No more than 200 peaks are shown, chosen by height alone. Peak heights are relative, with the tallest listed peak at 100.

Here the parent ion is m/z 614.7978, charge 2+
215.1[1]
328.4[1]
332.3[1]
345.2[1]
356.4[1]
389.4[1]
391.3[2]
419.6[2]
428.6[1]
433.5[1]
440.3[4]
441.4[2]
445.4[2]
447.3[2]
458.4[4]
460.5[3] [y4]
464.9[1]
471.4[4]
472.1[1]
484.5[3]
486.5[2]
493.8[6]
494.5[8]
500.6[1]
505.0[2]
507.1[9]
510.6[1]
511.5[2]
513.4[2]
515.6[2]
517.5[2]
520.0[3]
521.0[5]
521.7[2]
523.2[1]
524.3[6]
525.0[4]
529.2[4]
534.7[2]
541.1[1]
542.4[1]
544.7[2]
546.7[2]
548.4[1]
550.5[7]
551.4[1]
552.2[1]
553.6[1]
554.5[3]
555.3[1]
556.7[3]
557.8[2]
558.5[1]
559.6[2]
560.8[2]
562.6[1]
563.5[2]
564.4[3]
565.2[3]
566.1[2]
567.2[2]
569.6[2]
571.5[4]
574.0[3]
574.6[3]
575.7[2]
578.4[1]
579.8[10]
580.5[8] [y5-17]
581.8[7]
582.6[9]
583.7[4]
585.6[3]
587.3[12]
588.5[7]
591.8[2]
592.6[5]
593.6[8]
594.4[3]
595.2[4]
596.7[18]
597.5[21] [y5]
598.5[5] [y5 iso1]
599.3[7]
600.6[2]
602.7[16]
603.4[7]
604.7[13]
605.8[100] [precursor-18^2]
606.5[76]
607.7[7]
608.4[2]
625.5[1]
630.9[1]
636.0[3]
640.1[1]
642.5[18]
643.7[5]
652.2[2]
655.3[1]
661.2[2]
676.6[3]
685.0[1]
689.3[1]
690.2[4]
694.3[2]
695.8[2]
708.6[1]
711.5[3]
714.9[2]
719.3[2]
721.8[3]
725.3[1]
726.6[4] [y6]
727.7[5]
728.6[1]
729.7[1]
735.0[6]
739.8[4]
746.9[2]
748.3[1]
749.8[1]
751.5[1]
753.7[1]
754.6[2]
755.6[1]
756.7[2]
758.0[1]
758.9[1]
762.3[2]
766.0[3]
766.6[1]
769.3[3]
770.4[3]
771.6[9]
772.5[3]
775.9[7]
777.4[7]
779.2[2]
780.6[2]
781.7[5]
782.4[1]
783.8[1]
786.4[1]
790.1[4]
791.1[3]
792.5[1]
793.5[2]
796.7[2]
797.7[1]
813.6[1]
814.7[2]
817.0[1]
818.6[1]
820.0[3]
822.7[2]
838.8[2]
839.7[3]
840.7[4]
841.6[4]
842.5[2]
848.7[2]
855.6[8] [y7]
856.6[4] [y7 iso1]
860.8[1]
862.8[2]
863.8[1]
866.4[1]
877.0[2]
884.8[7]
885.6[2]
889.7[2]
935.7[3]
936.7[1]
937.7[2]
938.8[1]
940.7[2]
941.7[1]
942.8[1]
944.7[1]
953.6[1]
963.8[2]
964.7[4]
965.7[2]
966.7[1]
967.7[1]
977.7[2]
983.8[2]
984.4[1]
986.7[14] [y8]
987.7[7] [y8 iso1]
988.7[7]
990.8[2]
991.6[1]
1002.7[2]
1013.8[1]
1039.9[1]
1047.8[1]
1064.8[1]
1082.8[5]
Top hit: EIMEEHALEK 0.99
Modifications: none
Molecular formula: C52H85N13O19S
Calculated monoisotopic mass: 1227.5805 Da
Explained intensity: 21%
Cleavages seen: 5 of 9
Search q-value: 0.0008
Stretches of unproven order: E1-I2, A7-K10

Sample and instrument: In terms of species, the sample is from Selaginella moellendorffii. Experimental condition: run type: fraction series; material: green tissue; extract: native protein extract, size exclusion chromatography; fraction: SEC fraction 23. Digested with trypsin. MS instrument: Orbitrap Fusion Lumos. Fragment masses are of low resolution, good to about 0.5 m/z.